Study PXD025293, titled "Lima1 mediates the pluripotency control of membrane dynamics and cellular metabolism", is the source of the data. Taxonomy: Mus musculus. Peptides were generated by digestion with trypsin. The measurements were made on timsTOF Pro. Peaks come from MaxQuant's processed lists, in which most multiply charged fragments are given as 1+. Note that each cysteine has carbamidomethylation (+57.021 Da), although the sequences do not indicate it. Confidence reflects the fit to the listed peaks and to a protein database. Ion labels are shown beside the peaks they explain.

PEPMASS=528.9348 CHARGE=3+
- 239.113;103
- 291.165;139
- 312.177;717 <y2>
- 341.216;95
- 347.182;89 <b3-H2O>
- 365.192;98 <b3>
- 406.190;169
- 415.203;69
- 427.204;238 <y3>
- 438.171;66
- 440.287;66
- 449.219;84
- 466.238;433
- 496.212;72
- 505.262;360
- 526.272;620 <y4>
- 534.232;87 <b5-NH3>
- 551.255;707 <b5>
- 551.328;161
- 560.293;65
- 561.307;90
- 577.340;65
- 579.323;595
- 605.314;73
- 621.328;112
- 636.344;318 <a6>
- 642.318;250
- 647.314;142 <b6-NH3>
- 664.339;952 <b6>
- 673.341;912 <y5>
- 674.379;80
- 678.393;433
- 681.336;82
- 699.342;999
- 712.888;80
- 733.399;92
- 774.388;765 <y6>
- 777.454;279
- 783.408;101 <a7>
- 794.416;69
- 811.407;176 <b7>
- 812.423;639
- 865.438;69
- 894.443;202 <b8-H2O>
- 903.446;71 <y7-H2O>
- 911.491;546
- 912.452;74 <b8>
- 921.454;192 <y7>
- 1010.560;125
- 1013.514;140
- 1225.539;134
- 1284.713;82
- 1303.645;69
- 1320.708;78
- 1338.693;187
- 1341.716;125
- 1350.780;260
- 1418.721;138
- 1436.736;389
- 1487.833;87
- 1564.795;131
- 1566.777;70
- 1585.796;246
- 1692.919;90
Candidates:
#1 HNIEGIFTFVDHR (confidence 99%)
Modifications: none
Mass error: -1.2 ppm
Matched intensity: 42%
Bond coverage: 8 of 12
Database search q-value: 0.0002
Source protein: Aryl hydrocarbon receptor nuclear translocator (Arnt, P53762)
Order taken from the database: H1-I3, E4-G5, H12-R13